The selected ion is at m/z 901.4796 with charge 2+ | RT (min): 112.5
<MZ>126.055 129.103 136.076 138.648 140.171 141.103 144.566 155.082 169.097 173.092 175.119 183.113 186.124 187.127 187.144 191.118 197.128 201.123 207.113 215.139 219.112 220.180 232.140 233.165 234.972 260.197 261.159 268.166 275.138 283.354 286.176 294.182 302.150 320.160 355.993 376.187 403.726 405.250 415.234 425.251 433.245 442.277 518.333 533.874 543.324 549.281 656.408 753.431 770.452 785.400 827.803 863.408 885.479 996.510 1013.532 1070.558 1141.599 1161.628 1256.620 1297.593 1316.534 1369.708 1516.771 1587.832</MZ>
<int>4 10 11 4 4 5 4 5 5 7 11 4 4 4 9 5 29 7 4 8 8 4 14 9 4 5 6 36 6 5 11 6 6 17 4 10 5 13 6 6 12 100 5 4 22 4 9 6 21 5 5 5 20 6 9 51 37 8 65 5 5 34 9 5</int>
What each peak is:
- y(4), 442.277
- y(12), 1256.620
- y(10), 1070.558
- y(11), 1141.599
- b(3)-H2O, 268.166
- y(13), 1369.708
- b(2)-H2O, 197.128
- y(5), 543.324
- y(7), 770.452
- y(8), 885.479
- TAF internal, 320.160
- y(2), 232.140
- a(4), 405.250
- b(4), 433.245
- y(1), 175.119
- b(3), 286.176
- FLD internal, 376.187
- y(9), 1013.532
- a(2), 187.144
- FL-CO internal, 233.165
- y(14), 1516.771
- y(6), 656.408
- AF internal, 219.112
- b(2), 215.139
- TA internal, 173.092
- TAF-H2O internal, 302.150
- y(4)-NH3, 425.251
- y(9)-NH3, 996.510
- FL internal, 261.159
- b(4)-H2O, 415.234
- y(7)-NH3, 753.431
- y(15)-H2O^2+, 785.400
- TA-H2O internal, 155.082
- AF-CO internal, 191.118
Rank 1: ITAFLDAGQDNLTPLGR [confident, 99%]
Modified residues: none
Error: +4.2 ppm
Intensity explained: 80%
Bond coverage: 14 of 16
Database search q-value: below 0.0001
Stretches of unproven order: I1-T2, P14-L15

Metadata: Source species: Dicentrarchus labrax. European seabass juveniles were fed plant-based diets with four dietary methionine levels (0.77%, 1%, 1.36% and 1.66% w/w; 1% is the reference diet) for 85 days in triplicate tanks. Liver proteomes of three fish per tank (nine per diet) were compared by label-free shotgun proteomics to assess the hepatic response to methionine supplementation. Digestion protease: trypsin. What were the spectra measured on? Q Exactive.